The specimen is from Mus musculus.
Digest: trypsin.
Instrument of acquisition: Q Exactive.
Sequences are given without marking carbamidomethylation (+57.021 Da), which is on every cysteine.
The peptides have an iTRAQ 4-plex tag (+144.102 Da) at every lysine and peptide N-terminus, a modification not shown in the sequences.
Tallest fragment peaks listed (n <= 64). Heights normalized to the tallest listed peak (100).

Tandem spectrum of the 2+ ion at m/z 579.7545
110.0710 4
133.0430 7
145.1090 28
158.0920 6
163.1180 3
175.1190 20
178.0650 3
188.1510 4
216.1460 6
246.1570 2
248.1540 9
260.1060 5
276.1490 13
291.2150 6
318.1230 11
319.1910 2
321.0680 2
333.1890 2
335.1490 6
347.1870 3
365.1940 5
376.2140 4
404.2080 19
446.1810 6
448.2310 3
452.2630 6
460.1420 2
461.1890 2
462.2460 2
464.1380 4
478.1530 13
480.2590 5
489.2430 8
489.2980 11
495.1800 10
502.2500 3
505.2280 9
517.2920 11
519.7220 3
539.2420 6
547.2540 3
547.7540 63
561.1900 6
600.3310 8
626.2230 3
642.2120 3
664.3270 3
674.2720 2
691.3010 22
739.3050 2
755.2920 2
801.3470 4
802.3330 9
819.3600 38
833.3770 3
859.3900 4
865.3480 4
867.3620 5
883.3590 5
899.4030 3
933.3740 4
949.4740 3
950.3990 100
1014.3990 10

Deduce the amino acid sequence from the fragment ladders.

Taking the precursor at m/z 579.7545 with its charge of 2+, we get a neutral mass of 1157.494 Da.

y ladder, read from the C-terminal end, beginning with water plus a proton (19.018):
y1 175.1190: +156.1012 = R
y2 335.1490: +160.0300 = C(+57.02)
y3 495.1800: +160.0310 = C(+57.02)
y4 642.2120: +147.0320 = M(+15.99)
y5 755.2920: +113.0800 = L/I
y6 883.3590: +128.0670 = Q
Between the last y ion and the whole peptide (MH+): 275.14 = M with the terminal +144.10

Starting from a proton (1.007), the b series reads from the N-terminus:
b1 276.1490: +275.1417 = M with the terminal +144.10
b2 404.2080: +128.0590 = Q
b3 517.2920: +113.0840 = L/I
b4 664.3270: +147.0350 = M(+15.99)
How far from the last b ion to MH+ minus water? 476.16 = residues not identified by this step

Match = MQIM(+15.99)CCR, mass (calc.) = 1157.494 Da. These steps cannot tell L from I.

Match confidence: 99%
Fragment matches: {"prec-CH4SO^2": 547.75, "y6-CH4SO": 819.36, "tag ion": 145.11, "y5-CH4SO": 691.30, "y1": 175.12, "b2": 404.21, "b1": 276.15, "y3-NH3": 478.15, "a3": 489.30, "y2-NH3": 318.12, "b3": 517.29, "y3": 495.18, "a1": 248.15, "b4-CH4SO": 600.33, "immonium C(cam)": 133.04, "y2": 335.15, "y1-NH3": 158.09, "y6": 883.36, "a2": 376.21, "b4": 664.33, "y4": 642.21, "y5": 755.29}